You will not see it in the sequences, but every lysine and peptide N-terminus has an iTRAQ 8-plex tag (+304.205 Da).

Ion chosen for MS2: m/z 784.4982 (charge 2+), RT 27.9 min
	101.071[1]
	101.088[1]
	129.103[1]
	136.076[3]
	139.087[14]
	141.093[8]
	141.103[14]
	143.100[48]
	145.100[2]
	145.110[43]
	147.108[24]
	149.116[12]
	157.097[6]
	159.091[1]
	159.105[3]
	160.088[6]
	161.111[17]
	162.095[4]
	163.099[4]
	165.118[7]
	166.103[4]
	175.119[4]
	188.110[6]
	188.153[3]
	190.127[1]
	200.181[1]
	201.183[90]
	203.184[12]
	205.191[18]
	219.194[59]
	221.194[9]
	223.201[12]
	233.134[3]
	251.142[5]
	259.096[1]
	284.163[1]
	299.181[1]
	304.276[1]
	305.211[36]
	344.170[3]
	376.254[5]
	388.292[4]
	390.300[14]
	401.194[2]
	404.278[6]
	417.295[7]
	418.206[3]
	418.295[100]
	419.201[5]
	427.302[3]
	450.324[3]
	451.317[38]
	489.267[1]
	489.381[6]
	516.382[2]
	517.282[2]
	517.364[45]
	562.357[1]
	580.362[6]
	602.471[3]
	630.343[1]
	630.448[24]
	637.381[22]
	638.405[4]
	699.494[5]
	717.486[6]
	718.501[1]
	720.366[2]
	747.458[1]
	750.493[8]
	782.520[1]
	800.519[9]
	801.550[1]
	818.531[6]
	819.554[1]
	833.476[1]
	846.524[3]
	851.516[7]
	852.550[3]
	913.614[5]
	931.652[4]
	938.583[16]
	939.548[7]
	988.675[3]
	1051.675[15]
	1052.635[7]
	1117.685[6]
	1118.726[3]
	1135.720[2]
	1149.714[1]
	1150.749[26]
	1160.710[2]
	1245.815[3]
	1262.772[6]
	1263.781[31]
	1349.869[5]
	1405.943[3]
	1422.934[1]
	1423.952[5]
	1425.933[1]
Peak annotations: 418.295 b1, 517.364 b2, 451.317 y1, 305.211 whole tag, 630.448 b3, 637.381 y3, 390.300 a1, 800.519 b5-H2O, 851.516 y5, 1117.685 b8, 717.486 b4, 580.362 y2, 818.531 b5, 913.614 b6-H2O, 562.357 y2-H2O
Proposed sequence: IVLSTLGEK
How sure: 99%
Calculated monoisotopic mass: 1566.9806 Da; Precursor error: +0.8 ppm; Explained intensity: 32%; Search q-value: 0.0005

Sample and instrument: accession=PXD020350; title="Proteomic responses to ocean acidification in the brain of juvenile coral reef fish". This sample is of Acanthochromis polyacanthus origin. Recorded for this sample: material: whole brain; time: juvenile, 5 weeks old; extract: protein, tryptic peptides, SCX fractionated; mixed channels: control and elevated CO2 (short-term, long-term, inter-generational) for sensitive and tolerant parental phenotypes. Proteolysis was carried out with trypsin. Which instrument? Q Exactive HF.